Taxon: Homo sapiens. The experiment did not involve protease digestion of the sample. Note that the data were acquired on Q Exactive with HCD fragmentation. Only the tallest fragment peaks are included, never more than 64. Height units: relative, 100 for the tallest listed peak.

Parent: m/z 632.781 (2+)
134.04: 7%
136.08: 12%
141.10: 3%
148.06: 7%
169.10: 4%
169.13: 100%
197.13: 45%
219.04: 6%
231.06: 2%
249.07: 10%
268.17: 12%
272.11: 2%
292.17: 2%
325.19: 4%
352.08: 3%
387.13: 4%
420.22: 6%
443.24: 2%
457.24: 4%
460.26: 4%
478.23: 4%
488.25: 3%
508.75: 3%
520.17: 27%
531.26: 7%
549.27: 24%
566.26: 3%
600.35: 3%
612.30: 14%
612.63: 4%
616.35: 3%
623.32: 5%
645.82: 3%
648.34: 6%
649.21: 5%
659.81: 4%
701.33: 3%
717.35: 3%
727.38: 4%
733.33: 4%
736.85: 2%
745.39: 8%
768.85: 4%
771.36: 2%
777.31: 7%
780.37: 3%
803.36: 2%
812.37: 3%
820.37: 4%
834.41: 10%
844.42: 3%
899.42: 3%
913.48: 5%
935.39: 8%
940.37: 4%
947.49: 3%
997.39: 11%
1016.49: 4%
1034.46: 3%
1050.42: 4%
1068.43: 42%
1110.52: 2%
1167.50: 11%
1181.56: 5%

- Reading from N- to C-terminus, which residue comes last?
  Residue: aspartate (D).

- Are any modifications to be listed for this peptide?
  No reportable modification.

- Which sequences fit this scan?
  PVAGYKEPACDD
Probability: 0.99

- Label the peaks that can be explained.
  134.04 y1; 249.07 y2; 352.08 y3; 520.17 y5; 649.21 y6; 777.31 y7; 940.37 y8; 997.39 y9; 1068.43 y10; 1167.50 y11; 197.13 b2; 268.17 b3; 325.19 b4; 488.25 b5; 616.35 b6; 745.39 b7; 913.48 b9; 457.24 b9^2; 1016.49 b10; 508.75 b10^2; 566.26 b11^2; 231.06 y2-H2O; 1050.42 y10-H2O; 727.38 b7-H2O; 169.13 a2; 460.26 a5; 141.10 internal-PA-CO; 169.10 internal-PA; 219.04 internal-CD; 272.11 internal-PAC; 292.17 internal-YK; 387.13 internal-PACD; 420.22 internal-AGYK; 478.23 internal-GYKE; 136.08 Imm-Y

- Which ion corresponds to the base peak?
  m/z 169.13 is a2: the first 2 residues (PV), charge 1+, minus CO.